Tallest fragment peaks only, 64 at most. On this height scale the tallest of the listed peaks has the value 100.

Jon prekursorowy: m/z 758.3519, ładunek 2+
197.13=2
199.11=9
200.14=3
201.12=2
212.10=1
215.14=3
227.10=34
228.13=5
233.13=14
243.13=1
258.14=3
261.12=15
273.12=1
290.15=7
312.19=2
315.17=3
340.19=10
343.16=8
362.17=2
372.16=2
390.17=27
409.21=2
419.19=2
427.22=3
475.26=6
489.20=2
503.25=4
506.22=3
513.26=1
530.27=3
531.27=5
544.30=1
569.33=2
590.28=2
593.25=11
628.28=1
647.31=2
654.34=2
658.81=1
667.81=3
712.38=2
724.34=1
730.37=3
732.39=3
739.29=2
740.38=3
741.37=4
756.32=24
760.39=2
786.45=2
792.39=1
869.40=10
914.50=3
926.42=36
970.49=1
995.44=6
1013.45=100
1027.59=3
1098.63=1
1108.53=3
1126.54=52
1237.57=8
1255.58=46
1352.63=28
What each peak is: 290.15 [y2]; 419.19 [y3]; 506.22 [y4]; 593.25 [y5]; 756.32 [y6]; 869.40 [y7]; 926.42 [y8]; 1013.45 [y9]; 1126.54 [y10]; 1255.58 [y11]; 1352.63 [y12]; 261.12 [b2]; 390.17 [b3]; 503.25 [b4]; 590.28 [b5]; 647.31 [b6]; 760.39 [b7]; 273.12 [y2-NH3]; 489.20 [y4-NH3]; 739.29 [y6-NH3]; 995.44 [y9-H2O]; 1108.53 [y10-H2O]; 1237.57 [y11-H2O]; 667.81 [y12-H2O^2]; 372.16 [b3-H2O]; 233.13 [a2]; 362.17 [a3]; 475.26 [a4]; 732.39 [a7]; 199.11 [int PE-CO]; 201.12 [int IS]; 215.14 [int EI-CO]; 227.10 [int PE]; 243.13 [int EI]; 258.14 [int ISG]; 340.19 [int PEI]; 427.22 [int PEIS]
Assignment: YPEISGLYSSEDR [0.99]
Mods: none
Precursor mass error: +0.2 ppm
Intensity explained: 88%
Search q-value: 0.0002
From protein: Nucleolar complex-associated protein 3 (NOC3, Q07896)
Protein positions: 598-610
Organism: Saccharomyces cerevisiae
Order not fixed by the main ion series: D12-R13

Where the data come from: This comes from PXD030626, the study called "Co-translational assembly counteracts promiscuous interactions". The sample was taken from Saccharomyces cerevisiae. Sample details: material: affinity pull-down eluate. For digestion, trypsin was used. Spectra from Orbitrap Fusion Lumos. Fragment peaks have been charge-reduced to 1+ wherever their charge could be determined.